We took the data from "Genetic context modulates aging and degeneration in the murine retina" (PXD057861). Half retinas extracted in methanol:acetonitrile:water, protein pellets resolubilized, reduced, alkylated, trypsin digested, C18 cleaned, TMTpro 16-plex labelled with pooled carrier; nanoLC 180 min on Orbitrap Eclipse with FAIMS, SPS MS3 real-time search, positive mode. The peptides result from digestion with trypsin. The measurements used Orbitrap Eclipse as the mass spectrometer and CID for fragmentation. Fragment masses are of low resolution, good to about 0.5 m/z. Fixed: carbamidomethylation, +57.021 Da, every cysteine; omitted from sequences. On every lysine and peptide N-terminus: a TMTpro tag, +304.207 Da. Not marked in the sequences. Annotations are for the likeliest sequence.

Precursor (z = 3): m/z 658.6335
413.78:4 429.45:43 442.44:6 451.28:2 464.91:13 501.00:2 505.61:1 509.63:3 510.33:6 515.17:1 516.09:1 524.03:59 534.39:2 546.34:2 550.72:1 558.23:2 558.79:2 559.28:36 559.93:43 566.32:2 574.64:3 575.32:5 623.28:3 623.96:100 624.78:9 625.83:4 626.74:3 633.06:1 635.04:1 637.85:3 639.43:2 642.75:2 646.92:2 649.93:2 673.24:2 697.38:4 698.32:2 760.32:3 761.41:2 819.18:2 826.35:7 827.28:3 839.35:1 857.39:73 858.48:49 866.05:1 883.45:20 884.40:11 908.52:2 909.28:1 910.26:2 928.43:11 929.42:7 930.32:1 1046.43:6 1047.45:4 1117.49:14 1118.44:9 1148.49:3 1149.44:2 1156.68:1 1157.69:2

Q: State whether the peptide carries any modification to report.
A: Negative.

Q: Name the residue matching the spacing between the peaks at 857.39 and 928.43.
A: The spacing comes out at 71.04. That corresponds to alanine (A), residue mass 71.04.

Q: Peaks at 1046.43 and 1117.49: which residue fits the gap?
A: The separation is 71.06, consistent with alanine (A) at residue mass 71.04.

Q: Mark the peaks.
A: 760.32 [y6] | 857.39 [y7 +P] | 429.45 [y7++] | 928.43 [y8 +A] | 464.91 [y8++] | 546.34 [y9++ +Y] | 1148.49 [y10 +G] | 574.64 [y10++] | 697.38 [b3 +DNY] | 826.35 [b4 +E] | 883.45 [b5 +G] | 1046.43 [b6 +Y] | 524.03 [b6++] | 1117.49 [b7 +A] | 559.28 [b7++] | 698.32 [b3 iso1] | 827.28 [b4 iso1] | 858.48 [y7 iso1] | 884.40 [b5 iso1] | 929.42 [y8 iso1] | 1047.45 [b6 iso1] | 1118.44 [b7 iso1] | 1149.44 [y10 iso1]

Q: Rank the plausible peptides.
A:
1. DNYEGYAPSDGYYR	0.99

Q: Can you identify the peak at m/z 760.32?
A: The ion y6 gives the peak at m/z 760.32; it corresponds to the last 6 residues (SDGYYR), charge 1+.